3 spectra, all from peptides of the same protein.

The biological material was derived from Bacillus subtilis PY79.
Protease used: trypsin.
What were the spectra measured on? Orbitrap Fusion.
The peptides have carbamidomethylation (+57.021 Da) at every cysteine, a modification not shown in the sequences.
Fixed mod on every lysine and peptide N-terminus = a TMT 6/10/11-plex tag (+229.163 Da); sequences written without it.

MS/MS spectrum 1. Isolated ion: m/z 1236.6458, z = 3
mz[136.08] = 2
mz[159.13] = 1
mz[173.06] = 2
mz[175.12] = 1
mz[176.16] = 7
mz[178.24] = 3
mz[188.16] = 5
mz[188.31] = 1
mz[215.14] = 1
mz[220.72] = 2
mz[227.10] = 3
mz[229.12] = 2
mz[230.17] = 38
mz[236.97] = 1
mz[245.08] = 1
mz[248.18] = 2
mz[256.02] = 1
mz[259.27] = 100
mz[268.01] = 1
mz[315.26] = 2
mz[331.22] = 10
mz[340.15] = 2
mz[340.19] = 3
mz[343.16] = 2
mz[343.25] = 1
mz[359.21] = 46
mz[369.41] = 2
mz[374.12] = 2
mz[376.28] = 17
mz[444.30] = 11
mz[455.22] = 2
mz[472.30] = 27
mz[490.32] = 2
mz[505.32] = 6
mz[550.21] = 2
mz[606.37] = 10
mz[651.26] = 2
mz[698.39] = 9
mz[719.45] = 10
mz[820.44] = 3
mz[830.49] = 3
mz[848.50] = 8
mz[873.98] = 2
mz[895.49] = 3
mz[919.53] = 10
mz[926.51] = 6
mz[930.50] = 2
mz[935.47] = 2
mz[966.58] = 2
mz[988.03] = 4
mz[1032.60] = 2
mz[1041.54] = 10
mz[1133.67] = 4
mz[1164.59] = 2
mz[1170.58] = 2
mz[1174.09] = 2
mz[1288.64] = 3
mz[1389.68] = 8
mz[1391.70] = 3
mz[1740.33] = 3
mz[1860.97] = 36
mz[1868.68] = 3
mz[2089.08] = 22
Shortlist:
1) ELPELDDEFAKDIDEEVETLAELTEK | confident
Identified fragments: 376.28 is y1+ +K, 505.32 is y2+ +E, 606.37 is y3+ +T, 719.45 is y4+ +L, 848.50 is y5+ +E, 919.53 is y6+ +A, 1133.67 is y8+ +TL, 359.21 is b1+ +E, 472.30 is b2+ +L, 698.39 is b4+ +PE, 926.51 is b6+ +LD, 1041.54 is b7+ +D, 1170.58 is b8+ +E, 1860.97 is b12+, 2089.08 is b14+ +ID, 1174.09 is b16++ +EE, 830.49 is y5-H2O+, 331.22 is a1+, 444.30 is a2+, 215.14 is int(TL), 227.10 is int(PE), 229.12 is int(LD), 245.08 is int(DE), 340.19 is int(LPE), 374.12 is int(DEE), 455.22 is int(PELD), 230.17 is intact tag

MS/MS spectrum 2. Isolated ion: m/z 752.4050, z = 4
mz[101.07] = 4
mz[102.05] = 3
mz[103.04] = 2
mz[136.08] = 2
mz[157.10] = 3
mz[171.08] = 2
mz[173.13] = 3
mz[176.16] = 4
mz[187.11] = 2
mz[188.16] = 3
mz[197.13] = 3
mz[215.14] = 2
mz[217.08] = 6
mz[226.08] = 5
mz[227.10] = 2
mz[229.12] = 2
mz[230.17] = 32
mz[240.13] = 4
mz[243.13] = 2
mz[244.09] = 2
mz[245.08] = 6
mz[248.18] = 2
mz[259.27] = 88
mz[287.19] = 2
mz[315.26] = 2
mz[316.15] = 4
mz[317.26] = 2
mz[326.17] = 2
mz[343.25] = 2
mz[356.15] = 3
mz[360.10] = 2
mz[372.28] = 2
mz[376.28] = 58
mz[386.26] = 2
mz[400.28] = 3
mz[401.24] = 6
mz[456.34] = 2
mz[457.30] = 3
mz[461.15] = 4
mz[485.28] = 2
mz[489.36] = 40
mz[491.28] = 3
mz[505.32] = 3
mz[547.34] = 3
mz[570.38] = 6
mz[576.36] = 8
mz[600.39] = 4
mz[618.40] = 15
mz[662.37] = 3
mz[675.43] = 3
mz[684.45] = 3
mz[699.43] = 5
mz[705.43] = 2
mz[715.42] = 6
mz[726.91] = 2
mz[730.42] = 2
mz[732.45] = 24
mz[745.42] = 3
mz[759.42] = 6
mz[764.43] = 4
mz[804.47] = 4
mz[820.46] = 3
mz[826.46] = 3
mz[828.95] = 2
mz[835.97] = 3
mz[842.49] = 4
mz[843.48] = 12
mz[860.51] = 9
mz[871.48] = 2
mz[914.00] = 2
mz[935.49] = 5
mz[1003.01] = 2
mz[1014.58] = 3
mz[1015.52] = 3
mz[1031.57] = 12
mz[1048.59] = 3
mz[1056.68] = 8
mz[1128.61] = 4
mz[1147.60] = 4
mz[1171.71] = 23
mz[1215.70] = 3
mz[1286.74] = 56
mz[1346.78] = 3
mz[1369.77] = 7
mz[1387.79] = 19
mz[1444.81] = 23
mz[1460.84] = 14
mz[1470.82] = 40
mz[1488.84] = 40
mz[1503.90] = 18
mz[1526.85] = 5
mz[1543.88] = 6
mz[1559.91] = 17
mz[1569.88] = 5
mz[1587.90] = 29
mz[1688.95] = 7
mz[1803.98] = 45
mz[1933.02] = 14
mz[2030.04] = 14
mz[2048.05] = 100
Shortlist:
1) GLGIEKDDTTVTDEDVQNELK | confident
Identified fragments: 376.28 is y1+ +K, 489.36 is y2+ +L, 618.40 is y3+ +E, 732.45 is y4+ +N, 860.51 is y5+ +Q, 287.19 is b1+ +G, 400.28 is b2+ +L, 457.30 is b3+ +G, 570.38 is b4+ +I, 699.43 is b5+ +E, 1056.68 is b6+ +K, 1171.71 is b7+ +D, 1286.74 is b8+ +D, 1387.79 is b9+ +T, 1488.84 is b10+ +T, 1587.90 is b11+ +V, 1688.95 is b12+ +T, 1803.98 is b13+ +D, 1933.02 is b14+ +E, 2048.05 is b15+ +D, 600.39 is y3-H2O+, 715.42 is y4-NH3+, 842.49 is y5-H2O+, 843.48 is y5-NH3+, 1369.77 is b9-H2O+, 1470.82 is b10-H2O+, 1569.88 is b11-H2O+, 835.97 is b12-H2O++, 2030.04 is b15-H2O+, 1015.52 is b15-H2O++, 372.28 is a2+, 1460.84 is a10+, 1559.91 is a11+, 215.14 is int(IE-CO), 217.08 is int(DT), 226.08 is int(NE-H2O), 243.13 is int(IE), 244.09 is int(NE), 245.08 is int(DE), 316.15 is int(VTD), 360.10 is int(DED), 461.15 is int(TDED), 101.07 is Q immonium, 102.05 is E immonium, 230.17 is intact tag

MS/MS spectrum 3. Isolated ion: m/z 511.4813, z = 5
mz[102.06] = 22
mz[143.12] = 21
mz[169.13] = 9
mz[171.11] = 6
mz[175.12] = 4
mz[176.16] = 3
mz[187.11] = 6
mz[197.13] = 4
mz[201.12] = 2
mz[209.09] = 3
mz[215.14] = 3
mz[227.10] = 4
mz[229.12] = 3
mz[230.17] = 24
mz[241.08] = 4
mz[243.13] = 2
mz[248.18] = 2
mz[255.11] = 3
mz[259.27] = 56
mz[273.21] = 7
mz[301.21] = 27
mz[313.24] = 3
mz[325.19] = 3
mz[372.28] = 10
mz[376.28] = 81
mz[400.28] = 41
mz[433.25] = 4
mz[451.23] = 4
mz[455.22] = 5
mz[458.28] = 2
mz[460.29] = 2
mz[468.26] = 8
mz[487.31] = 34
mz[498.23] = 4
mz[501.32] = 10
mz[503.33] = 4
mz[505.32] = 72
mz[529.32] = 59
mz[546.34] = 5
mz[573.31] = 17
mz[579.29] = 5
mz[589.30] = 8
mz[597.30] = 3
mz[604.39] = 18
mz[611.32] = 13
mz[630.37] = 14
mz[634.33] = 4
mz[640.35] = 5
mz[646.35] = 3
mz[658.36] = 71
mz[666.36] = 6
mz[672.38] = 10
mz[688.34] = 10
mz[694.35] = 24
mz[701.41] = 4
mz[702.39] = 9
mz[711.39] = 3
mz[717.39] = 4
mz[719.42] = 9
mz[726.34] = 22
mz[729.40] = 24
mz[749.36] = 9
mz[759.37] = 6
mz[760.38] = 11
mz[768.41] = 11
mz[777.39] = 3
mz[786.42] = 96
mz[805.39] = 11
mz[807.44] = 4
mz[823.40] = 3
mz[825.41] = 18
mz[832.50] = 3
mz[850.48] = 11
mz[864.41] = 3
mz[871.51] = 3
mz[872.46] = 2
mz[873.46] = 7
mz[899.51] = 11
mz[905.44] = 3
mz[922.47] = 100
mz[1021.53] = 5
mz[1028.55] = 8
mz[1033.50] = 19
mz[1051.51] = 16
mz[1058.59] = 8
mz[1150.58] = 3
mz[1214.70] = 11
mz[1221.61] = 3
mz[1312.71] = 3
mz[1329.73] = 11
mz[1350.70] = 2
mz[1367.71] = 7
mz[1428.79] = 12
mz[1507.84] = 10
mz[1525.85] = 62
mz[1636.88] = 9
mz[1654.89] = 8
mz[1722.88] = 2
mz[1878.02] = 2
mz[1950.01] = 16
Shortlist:
1) AVEEAGIEPVDRPEIDVEK | confident
Identified fragments: 376.28 is y1+ +K, 505.32 is y2+ +E, 604.39 is y3+ +V, 719.42 is y4+ +D, 832.50 is y5+ +I, 1058.59 is y7+ +PE, 1214.70 is y8+ +R, 1329.73 is y9+ +D, 1428.79 is y10+ +V, 1525.85 is y11+ +P, 1654.89 is y12+ +E, 301.21 is b1+ +A, 400.28 is b2+ +V, 529.32 is b3+ +E, 658.36 is b4+ +E, 729.40 is b5+ +A, 786.42 is b6+ +G, 899.51 is b7+ +I, 1028.55 is b8+ +E, 1950.01 is b16+, 487.31 is y2-H2O+, 701.41 is y4-H2O+, 702.39 is y4-NH3+, 1312.71 is y9-NH3+, 1507.84 is y11-H2O+, 1636.88 is y12-H2O+, 1878.02 is y15-H2O+, 640.35 is b4-H2O+, 711.39 is b5-H2O+, 768.41 is b6-H2O+, 273.21 is a1+, 372.28 is a2+, 501.32 is a3+, 630.37 is a4+, 871.51 is a7+, 143.12 is int(GI-CO), 169.13 is int(PV-CO), 171.11 is int(GI), 197.13 is int(PV), 201.12 is int(VE-CO), 209.09 is int(EP-H2O), 215.14 is int(IE-CO), 227.10 is int(EP), 229.12 is int(VE), 243.13 is int(IE), 455.22 is int(PEID), 468.26 is int(PVDR), 498.23 is int(DRPE), 694.35 is int(PVDRPE), 102.06 is E immonium, 230.17 is intact tag

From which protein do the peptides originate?
Trigger factor (tig, P80698).

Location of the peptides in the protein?
AVEEAGIEPVDRPEIDVEK (79-97), GLGIEKDDTTVTDEDVQNELK (123-143), ELPELDDEFAKDIDEEVETLAELTEK (246-271).

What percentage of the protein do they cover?
That is 66 of 424 residues, so 16%.